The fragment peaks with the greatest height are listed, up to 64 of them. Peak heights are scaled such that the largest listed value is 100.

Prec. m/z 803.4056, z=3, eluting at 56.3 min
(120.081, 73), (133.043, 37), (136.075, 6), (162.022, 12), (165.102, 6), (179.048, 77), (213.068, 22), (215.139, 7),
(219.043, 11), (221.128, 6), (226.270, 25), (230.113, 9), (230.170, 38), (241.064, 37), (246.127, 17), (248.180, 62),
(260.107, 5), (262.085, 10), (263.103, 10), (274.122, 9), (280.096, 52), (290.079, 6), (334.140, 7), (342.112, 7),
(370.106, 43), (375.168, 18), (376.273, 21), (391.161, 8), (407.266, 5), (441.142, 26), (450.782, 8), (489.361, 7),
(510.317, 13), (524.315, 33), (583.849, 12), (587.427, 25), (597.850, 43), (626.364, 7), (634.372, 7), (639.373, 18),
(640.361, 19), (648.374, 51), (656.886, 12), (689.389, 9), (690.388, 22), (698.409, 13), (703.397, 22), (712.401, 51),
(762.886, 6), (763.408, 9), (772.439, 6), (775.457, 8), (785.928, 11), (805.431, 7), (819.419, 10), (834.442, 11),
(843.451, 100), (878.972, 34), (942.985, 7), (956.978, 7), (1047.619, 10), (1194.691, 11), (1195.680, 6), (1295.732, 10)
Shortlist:
#1 (tmt)-K(tmt)PESFFTQFDAVC(cam)LTC(cam) [secure]
Modifications: a TMT 6/10/11-plex tag on the N-terminus, a TMT 6/10/11-plex tag on K1, carbamidomethylation on C13 and carbamidomethylation on C16
Calculated monoisotopic mass: 2407.1958 Da
Error: -0.3 ppm
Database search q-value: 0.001
Source protein: SUMO-activating enzyme subunit 1 (SAE1, Q9UBE0)
Protein positions: 118-133
Species: Homo sapiens
Neutral mass: 2407.195 Da
Specificity: one end was not made by the enzyme
Order not shown by the fragments: P2-E3, V12-L14
Annotation:
- 179.048: y1 +C(cam)
- 280.096: y2 +T
- 587.427: b1 +(tmt)-K(tmt)
- 407.266: b3^2 +PE
- 450.782: b4^2 +S
- 1047.619: b5 +F
- 524.315: b5^2
- 1194.691: b6 +F
- 597.850: b6^2
- 1295.732: b7 +T
- 648.374: b7^2
- 712.401: b8^2 +Q
- 785.928: b9^2 +F
- 843.451: b10^2 +D
- 878.972: b11^2 +A
- 262.085: y2-H2O
- 375.168: y3-H2O
- 639.373: b7-H2O^2
- 703.397: b8-H2O^2
- 834.442: b10-H2O^2
- 215.139: internal LT
- 230.113: internal TQ
- 246.127: internal C(cam)L-CO
- 260.107: internal VC(cam)
- 263.103: internal FD
- 274.122: internal C(cam)L
- 334.140: internal FDA
- 391.161: internal QFD
- 120.081: imm F
- 133.043: imm C(cam)
- 230.170: cleaved tag

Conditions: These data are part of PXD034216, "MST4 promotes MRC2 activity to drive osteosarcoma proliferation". The biological material was derived from Homo sapiens. Sample conditions: strain: SaOS-2; material: osteosarcoma cells; tmt mix: MST4 overexpression and empty vector control, three replicates each. Peptides were produced with trypsin as the protease. Setup: Orbitrap Fusion, HCD.